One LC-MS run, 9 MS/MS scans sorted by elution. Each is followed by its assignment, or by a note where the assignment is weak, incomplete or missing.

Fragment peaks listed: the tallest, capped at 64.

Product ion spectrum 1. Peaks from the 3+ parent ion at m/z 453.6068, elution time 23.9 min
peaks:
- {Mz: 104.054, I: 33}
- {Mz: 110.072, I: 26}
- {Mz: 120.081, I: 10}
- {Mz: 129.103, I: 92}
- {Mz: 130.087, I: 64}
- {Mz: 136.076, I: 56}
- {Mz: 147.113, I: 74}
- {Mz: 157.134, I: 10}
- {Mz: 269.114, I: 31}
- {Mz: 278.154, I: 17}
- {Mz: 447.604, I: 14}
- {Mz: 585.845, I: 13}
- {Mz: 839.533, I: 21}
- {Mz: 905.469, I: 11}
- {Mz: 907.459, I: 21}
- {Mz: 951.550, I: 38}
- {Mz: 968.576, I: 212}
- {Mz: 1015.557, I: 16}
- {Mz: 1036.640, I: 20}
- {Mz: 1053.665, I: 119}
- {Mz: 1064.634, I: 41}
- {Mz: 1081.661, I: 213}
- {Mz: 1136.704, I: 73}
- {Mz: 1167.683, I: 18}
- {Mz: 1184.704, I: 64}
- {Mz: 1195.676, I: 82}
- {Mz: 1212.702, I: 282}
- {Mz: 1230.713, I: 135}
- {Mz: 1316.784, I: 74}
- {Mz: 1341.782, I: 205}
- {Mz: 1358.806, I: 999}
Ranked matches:
#1 RRKRLEEIMK 90%
Formula: C57H107N21O15S | Matched intensity: 77% | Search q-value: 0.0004 | Residues the ladder does not order: R1-E6
Fragment ions:
ion	m/z
imm. M	104.054
y1-H2O	129.103
y1-NH3	130.087
y1	147.113
y2	278.154
precursor-H2O 3+	447.604
b6	839.533
b7-NH3	951.550
b7	968.576
a8	1053.665
b8-NH3	1064.634
b8	1081.661
y9-H2O	1184.704
b9-NH3	1195.676
b9	1212.702
precursor	1358.806

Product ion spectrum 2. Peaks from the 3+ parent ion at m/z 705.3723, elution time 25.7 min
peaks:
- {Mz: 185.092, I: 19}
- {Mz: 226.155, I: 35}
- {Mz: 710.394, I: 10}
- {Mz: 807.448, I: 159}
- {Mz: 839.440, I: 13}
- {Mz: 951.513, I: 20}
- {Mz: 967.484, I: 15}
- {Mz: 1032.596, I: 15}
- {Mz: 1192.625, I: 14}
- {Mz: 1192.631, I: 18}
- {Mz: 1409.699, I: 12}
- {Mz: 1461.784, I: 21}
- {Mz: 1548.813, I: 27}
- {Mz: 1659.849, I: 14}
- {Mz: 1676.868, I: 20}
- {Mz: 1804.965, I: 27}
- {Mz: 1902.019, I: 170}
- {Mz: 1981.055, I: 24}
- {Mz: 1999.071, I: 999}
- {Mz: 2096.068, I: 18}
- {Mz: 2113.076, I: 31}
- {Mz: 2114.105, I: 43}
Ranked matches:
#1 DPPKQSPGSTSPKPPHTLSR 90%
Formula: C91H148N28O30 | Matched intensity: 93% | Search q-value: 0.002 | Residues the ladder does not order: P7-S11, P12-K13, P15-R20
Fragment ions:
ion	m/z
a2	185.092
PK internal	226.155
y6	710.394
y7	807.448
y18 2+	951.513
y9	1032.596
y14	1461.784
y15	1548.813
y16-NH3	1659.849
y16	1676.868
y17	1804.965
y18	1902.019
y19-H2O	1981.055
y19	1999.071
precursor	2114.105

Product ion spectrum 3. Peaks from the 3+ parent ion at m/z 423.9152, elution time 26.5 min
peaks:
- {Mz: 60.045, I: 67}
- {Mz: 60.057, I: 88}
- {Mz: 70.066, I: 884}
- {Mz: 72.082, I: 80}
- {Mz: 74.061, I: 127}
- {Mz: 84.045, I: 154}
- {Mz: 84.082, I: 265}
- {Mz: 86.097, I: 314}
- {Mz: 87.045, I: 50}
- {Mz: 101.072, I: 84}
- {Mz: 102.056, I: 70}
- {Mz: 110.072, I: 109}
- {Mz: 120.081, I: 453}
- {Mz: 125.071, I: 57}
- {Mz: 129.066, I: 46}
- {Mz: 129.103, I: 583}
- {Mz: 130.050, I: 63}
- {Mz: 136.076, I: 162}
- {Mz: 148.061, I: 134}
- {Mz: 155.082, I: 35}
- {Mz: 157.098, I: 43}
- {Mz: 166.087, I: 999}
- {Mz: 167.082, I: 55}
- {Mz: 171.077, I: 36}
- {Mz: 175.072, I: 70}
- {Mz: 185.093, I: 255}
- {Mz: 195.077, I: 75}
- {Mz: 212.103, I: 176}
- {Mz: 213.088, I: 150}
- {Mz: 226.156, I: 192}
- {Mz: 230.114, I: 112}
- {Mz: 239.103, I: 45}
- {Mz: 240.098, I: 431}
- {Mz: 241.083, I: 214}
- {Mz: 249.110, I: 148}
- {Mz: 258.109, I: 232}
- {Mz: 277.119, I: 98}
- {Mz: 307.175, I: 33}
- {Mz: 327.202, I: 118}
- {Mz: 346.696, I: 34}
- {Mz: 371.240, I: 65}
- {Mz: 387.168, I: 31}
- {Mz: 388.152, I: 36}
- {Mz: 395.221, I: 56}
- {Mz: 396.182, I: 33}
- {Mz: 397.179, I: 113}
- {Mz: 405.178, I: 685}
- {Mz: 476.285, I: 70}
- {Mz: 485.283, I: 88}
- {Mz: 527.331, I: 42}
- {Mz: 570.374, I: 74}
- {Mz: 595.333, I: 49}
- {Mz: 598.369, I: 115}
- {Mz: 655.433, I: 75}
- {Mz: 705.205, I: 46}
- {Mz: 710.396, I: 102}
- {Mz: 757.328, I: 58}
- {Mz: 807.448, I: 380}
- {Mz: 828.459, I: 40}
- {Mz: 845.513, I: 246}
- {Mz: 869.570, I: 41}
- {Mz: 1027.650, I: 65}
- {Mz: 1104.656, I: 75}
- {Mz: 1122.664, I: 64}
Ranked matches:
#1 ERLKKTYGKF 70%
Fragment ions:
ion	m/z
imm. T	74.061
imm. E-H2O	84.045
imm. K-NH3	84.082
imm. L/I	86.097
a1	102.056
imm. F	120.081
imm. Y	136.076
y1	166.087
a3	371.240
b4	527.331
b5	655.433
b9	1104.656
y9-H2O	1122.664

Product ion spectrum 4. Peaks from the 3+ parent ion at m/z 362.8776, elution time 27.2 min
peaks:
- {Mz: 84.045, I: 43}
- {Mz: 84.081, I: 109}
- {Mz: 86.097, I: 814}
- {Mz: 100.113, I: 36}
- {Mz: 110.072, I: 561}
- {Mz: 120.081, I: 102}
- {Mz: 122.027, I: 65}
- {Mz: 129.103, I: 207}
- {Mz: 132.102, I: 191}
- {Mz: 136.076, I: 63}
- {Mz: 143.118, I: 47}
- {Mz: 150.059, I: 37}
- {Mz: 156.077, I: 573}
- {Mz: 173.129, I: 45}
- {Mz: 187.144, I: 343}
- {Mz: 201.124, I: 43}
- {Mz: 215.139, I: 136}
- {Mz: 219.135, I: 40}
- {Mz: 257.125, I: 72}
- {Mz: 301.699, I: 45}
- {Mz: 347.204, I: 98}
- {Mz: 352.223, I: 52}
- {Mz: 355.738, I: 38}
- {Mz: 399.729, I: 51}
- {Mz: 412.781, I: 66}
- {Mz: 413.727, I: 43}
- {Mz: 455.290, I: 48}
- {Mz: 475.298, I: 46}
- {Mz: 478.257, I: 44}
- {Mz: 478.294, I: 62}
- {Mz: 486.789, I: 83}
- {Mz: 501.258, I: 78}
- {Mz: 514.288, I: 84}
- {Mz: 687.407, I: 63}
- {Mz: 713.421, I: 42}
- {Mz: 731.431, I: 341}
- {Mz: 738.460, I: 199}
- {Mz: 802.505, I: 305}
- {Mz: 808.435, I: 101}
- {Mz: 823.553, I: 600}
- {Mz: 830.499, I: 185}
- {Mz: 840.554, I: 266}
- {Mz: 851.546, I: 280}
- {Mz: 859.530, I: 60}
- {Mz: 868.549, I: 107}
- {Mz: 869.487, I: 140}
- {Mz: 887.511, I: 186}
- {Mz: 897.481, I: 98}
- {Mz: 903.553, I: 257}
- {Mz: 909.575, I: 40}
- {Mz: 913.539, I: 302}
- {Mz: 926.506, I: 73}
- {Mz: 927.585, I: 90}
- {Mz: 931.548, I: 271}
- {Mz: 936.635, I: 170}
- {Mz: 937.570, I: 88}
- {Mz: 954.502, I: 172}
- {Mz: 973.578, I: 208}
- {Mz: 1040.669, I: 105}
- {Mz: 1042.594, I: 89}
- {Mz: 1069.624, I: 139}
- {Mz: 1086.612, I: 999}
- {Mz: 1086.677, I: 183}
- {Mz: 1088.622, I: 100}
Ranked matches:
#1 RRAFVTVTH 90%
Formula: C48H79N17O12 | Matched intensity: 39% | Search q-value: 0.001 | Residues the ladder does not order: R1-T6
Fragment ions:
ion	m/z
imm. H	110.072
imm. F	120.081
y1	156.077
y2	257.125
b4-NH3	514.288
b6-H2O	713.421
b6	731.431
a7	802.505
b7	830.499
a8	903.553
b8-H2O	913.539
b8	931.548
precursor	1086.612

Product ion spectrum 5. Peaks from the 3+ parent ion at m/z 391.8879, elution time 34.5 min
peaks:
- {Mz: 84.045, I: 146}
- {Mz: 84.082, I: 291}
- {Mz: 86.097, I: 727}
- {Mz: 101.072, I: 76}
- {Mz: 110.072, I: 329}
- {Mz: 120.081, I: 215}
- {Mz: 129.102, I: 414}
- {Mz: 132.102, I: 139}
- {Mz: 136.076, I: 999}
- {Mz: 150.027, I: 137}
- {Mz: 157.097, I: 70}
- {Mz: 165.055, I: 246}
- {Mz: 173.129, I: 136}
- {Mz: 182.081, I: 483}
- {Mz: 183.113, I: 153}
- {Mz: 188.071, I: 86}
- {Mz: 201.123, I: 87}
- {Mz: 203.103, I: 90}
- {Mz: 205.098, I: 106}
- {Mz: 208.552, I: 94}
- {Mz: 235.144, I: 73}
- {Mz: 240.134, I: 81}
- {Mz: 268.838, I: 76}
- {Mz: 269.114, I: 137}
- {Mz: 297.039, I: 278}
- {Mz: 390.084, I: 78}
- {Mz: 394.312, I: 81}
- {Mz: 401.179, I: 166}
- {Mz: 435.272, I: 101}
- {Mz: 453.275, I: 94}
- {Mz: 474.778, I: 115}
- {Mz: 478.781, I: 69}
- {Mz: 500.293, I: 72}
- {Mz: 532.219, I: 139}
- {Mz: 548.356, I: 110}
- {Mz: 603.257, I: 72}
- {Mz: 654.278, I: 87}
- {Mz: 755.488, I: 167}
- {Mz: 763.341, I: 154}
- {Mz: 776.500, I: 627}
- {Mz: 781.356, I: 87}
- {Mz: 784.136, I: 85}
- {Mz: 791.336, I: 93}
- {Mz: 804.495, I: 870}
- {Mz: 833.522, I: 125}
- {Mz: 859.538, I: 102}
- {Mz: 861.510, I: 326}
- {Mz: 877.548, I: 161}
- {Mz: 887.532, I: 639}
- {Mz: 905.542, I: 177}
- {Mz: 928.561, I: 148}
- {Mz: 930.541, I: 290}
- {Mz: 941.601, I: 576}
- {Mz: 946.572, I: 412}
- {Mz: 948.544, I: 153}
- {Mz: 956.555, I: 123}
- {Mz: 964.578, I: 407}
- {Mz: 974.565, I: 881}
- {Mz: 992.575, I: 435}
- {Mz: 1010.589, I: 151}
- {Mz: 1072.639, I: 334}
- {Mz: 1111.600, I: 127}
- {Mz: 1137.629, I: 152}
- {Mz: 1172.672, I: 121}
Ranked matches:
#1 QRLRLHTSY 90%
Formula: C51H84N18O14 | Matched intensity: 49% | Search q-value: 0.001 | Residues the ladder does not order: Q1-H6
Fragment ions:
ion	m/z
imm. Q-NH3	84.045
imm. L/I	86.097
a1	101.072
imm. H	110.072
imm. Y	136.076
y1	182.081
y2	269.114
b7 2+	453.275
a6	776.500
b6	804.495
a7	877.548
b7-H2O	887.532
b7	905.542
a8	964.578
b8-H2O	974.565
b8	992.575

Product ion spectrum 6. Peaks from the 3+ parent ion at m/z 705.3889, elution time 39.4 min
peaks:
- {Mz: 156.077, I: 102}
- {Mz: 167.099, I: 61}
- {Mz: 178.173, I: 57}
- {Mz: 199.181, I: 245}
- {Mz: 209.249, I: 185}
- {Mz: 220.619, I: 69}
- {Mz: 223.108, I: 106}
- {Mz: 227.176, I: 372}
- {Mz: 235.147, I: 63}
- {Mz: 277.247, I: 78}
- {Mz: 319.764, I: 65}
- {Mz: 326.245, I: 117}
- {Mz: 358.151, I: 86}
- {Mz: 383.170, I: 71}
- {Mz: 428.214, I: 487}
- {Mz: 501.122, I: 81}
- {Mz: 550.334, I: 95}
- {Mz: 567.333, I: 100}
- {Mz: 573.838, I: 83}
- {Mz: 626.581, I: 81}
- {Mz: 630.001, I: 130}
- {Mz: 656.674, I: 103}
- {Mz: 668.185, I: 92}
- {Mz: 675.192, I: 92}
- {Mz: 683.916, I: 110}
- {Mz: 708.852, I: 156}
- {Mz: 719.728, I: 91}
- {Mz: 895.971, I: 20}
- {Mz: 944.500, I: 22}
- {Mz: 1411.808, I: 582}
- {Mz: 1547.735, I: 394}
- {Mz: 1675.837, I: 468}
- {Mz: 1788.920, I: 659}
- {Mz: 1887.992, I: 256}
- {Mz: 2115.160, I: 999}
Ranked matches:
#1 ILVIKMGVAAHKKSHEESH 90%
Formula: C93H156N28O26S | Matched intensity: 43% | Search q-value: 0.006 | Residues the ladder does not order: G7-S18
Fragment ions:
ion	m/z
y1	156.077
a2	199.181
b2	227.176
b3	326.245
y17 3+	630.001
y13 2+	708.852
y17 2+	944.500
y14	1547.735
y15	1675.837
y16	1788.920
y17	1887.992

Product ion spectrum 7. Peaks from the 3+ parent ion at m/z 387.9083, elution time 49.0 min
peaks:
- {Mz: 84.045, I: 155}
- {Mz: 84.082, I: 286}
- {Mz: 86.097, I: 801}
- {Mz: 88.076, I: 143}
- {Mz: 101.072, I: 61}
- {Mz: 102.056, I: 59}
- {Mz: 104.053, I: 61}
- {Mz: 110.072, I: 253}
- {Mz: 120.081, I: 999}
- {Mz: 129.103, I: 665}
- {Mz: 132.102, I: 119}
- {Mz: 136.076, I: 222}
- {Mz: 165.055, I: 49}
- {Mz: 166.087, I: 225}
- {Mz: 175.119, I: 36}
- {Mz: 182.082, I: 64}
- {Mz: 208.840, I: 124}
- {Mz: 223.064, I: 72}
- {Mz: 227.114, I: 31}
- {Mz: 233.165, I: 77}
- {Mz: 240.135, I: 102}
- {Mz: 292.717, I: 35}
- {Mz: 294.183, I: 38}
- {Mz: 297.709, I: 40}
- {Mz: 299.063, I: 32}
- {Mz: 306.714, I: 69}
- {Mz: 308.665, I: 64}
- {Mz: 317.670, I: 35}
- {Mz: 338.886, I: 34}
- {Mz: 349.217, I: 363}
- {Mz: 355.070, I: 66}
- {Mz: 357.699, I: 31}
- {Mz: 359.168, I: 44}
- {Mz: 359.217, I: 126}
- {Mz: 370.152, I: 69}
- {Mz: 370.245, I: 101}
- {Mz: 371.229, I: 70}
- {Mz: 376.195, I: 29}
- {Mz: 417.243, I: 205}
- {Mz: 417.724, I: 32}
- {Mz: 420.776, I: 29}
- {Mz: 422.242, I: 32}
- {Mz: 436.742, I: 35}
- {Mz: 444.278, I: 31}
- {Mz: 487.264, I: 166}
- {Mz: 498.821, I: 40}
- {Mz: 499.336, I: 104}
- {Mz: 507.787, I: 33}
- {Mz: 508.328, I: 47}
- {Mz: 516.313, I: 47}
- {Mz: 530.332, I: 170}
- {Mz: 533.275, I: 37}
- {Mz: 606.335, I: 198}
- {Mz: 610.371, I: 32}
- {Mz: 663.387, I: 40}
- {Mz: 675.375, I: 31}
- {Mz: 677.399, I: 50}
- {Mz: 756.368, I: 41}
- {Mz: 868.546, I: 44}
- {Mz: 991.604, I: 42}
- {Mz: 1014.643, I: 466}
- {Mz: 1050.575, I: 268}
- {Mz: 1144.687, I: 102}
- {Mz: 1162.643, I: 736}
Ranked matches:
#1 TRLKLQGAKF 99%
Formula: C53H92N16O13 | Matched intensity: 35% | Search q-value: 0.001 | Residues the ladder does not order: T1-K4, G7-A8
Fragment ions:
ion	m/z
imm. Q-NH3	84.045
imm. K-NH3	84.082
imm. L/I	86.097
imm. Q	101.072
imm. F	120.081
y1	166.087
y2	294.183
b5-H2O 2+	297.709
b5 2+	306.714
KLQ internal	370.245
y4	422.242
y8-NH3 2+	444.278
b9 2+	498.821
b4	499.336
y5-NH3	533.275
y6	663.387
b8	868.546

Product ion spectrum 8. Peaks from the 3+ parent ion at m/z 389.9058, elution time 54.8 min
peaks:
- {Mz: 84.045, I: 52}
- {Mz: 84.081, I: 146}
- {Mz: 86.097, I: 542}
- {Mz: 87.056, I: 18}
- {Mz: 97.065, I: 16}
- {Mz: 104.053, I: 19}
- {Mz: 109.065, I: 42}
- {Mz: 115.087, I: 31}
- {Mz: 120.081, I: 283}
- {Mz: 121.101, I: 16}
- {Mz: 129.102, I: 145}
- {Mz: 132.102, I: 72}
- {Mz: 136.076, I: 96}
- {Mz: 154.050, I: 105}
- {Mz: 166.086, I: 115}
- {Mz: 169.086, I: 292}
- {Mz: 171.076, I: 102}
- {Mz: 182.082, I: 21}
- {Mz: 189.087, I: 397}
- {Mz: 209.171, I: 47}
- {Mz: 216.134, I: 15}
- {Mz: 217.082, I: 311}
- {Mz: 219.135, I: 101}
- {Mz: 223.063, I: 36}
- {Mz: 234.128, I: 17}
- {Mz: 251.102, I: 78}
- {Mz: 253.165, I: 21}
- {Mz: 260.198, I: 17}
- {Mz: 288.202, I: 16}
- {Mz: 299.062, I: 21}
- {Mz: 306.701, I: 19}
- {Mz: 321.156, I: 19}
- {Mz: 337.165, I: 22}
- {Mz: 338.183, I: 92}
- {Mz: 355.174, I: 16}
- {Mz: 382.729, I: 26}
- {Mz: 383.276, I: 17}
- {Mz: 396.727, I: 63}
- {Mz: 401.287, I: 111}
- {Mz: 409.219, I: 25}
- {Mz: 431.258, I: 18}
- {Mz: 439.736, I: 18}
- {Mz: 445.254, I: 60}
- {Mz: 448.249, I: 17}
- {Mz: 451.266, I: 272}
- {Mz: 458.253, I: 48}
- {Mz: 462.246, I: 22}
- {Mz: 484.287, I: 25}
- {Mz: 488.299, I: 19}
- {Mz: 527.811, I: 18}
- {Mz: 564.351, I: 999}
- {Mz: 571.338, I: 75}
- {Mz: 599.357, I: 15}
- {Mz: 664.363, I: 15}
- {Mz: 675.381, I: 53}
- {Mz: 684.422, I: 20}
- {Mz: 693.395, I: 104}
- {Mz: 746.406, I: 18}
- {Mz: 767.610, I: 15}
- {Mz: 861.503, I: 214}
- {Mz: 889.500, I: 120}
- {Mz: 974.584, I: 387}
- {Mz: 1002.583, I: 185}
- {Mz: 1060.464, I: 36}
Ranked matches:
#1 ARVMLLHSKL 90%
Formula: C52H94N16O12S | Matched intensity: 15% | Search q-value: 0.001 | Residues the ladder does not order: A1-M4, H7-S8
Fragment ions:
ion	m/z
imm. K-NH3	84.081
imm. L/I	86.097
imm. M	104.053
y1	132.102
y2	260.198
b4	458.253
y4	484.287
b5	571.338
b6	684.422

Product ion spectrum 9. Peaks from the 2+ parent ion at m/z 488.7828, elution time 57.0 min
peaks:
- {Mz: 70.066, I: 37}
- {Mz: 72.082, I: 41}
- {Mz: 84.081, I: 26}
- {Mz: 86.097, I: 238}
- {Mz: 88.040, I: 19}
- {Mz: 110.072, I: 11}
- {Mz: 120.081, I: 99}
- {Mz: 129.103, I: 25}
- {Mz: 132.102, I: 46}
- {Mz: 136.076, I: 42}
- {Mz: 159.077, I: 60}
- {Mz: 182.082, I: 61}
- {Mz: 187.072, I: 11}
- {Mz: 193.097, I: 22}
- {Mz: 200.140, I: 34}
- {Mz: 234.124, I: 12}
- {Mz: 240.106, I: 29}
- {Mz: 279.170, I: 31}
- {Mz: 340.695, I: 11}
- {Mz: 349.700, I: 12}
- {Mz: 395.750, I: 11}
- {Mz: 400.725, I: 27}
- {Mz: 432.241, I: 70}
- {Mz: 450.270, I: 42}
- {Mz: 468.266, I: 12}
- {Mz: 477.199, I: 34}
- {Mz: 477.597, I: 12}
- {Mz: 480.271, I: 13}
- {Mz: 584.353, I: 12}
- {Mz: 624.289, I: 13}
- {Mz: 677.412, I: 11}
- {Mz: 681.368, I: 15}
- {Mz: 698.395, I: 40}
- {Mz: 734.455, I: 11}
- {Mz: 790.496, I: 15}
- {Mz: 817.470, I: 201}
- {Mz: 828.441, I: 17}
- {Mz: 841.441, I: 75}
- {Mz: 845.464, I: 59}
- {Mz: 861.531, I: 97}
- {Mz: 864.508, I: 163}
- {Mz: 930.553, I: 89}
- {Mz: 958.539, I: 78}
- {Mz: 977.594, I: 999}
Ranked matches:
#1 DALRKNFL 99%
Formula: C44H73N13O12 | Matched intensity: 35% | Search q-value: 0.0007 | Residues the ladder does not order: R4-K5
Fragment ions:
ion	m/z
imm. K-NH3	84.081
imm. L/I	86.097
a1	88.040
imm. F	120.081
y1	132.102
a2	159.077
b2	187.072
y2	279.170
b6-H2O 2+	340.695
b6 2+	349.700
y6 2+	395.750
precursor-NH3 2+	480.271
b5	584.353
y5	677.412
b6-NH3	681.368
b6	698.395
y6	790.496
a7	817.470
b7-NH3	828.441
b7	845.464
y7	861.531

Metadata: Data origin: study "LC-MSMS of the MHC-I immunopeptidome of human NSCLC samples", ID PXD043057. The sample derives from Homo sapiens. Experimental condition: material: lung tumor tissue; clinical group: non-small cell lung carcinoma; extract: MHC class I immunoprecipitation (W6/32), eluted peptides. No protease was used to prepare these peptides. MS instrument: orbitrap.